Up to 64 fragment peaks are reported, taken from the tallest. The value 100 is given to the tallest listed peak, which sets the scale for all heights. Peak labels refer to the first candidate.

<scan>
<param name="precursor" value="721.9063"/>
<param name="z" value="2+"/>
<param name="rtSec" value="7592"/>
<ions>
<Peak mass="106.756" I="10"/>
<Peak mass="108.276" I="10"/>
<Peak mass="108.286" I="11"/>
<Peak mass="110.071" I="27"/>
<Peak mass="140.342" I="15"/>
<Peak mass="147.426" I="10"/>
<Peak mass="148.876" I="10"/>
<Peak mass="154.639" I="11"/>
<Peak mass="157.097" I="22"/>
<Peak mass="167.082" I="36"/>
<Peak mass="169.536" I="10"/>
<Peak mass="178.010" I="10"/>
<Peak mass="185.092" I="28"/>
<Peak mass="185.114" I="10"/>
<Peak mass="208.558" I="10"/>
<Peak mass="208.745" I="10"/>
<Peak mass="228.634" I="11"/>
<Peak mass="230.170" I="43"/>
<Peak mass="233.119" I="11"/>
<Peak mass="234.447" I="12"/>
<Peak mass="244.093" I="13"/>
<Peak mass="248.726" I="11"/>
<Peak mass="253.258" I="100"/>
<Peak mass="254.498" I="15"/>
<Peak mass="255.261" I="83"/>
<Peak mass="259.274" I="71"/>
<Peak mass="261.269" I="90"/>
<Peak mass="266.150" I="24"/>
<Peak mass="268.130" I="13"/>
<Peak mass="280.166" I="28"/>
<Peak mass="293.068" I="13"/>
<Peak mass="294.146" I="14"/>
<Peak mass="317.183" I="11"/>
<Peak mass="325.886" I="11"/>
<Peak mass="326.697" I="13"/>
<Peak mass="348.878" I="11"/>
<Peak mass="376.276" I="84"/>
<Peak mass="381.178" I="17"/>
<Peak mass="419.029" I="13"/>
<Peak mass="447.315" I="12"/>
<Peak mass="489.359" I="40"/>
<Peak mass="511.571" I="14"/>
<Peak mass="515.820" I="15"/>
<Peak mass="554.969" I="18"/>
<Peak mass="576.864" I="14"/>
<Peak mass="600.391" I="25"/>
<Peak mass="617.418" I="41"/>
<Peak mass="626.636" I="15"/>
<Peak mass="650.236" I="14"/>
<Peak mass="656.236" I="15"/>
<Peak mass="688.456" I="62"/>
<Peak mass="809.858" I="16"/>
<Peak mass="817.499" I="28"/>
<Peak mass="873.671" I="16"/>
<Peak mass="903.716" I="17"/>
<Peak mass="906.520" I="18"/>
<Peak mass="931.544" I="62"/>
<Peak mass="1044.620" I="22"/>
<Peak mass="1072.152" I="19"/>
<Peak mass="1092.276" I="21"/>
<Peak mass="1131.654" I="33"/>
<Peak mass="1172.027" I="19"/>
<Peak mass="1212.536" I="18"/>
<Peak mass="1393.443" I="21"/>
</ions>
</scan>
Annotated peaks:
intact tag 230.17
b3-H2O 294.15
y1 376.28
b4-H2O 381.18
y2 489.36
y3-NH3 600.39
y3 617.42
y4 688.46
y5 817.50
y6 931.54
y7 1044.62
y8 1131.65
Assignment: (ac)-ATPSLNEAQLK(tmt) (99%)
Modified residues: acetylation on the N-terminus and a TMT 6/10/11-plex tag on K11; Precursor mass error: +0.1 ppm; Intensity explained: 31%; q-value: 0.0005; Source protein: Mitochondrial import inner membrane translocase subunit (MGAL_10B037066, A0A8B6CF67); Protein positions: 2-12; Taxon: Mytilus galloprovincialis; Neutral mass: 1441.798 Da

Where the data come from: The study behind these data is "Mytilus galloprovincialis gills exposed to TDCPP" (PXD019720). Taxonomy: Mytilus galloprovincialis. The sample: run type: fraction series; material: gills; mixed conditions: control, solvent control (acetone) and TDCPP 10 µg/L at 7 and 28 days; extract: high pH reversed-phase peptide fraction; fraction: fraction 3. Proteins were digested with trypsin. Note that the instrument was LTQ Orbitrap Elite.